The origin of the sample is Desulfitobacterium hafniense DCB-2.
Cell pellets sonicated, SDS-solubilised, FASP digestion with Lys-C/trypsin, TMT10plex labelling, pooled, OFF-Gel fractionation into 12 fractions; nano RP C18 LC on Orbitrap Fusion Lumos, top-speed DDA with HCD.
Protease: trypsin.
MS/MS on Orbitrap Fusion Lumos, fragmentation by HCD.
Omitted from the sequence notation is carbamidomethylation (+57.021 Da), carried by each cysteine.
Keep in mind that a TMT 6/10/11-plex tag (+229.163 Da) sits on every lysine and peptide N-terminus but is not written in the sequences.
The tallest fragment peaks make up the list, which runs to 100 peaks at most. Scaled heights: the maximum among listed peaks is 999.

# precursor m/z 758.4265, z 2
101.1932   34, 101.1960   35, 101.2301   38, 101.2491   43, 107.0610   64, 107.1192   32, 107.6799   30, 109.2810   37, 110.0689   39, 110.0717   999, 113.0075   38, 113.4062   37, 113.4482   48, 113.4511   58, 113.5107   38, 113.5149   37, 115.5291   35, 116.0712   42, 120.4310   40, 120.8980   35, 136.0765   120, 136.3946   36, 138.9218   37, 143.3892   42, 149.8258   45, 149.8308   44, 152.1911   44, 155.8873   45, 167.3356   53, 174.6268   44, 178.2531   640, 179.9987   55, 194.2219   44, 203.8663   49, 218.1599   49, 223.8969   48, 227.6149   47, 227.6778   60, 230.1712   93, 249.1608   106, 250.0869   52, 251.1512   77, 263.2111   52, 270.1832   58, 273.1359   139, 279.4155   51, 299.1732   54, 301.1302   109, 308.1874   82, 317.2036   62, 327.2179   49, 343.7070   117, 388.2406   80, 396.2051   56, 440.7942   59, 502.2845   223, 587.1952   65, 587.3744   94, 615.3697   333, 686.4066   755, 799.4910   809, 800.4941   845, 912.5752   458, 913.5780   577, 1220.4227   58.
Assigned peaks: 110.0717 imm. H; 136.0765 imm. Y; 230.1712 intact tag; 251.1512 int(LH); 273.1359 int(HY-CO); 299.1732 int(ANI); 301.1302 int(HY); 317.2036 b1; 388.2406 b2; 502.2845 b3; 587.3744 a4; 615.3697 b4; 686.4066 b5; 799.4910 b6; 912.5752 b7
Putative IDs:
#1 SANIALLHYLDG (high, 98%)
Formula: C66[13C]4H111N16[15N]O20
Theoretical neutral mass: 1514.8296 Da
Intensity explained: 50%
Protein match: Large ribosomal subunit protein uL2 (rplB, B8G1W9)
Location: 88-99
Taxon: Desulfitobacterium hafniense
Cleavage: one end was not made by the enzyme
Residues the ladder does not order: H8-G12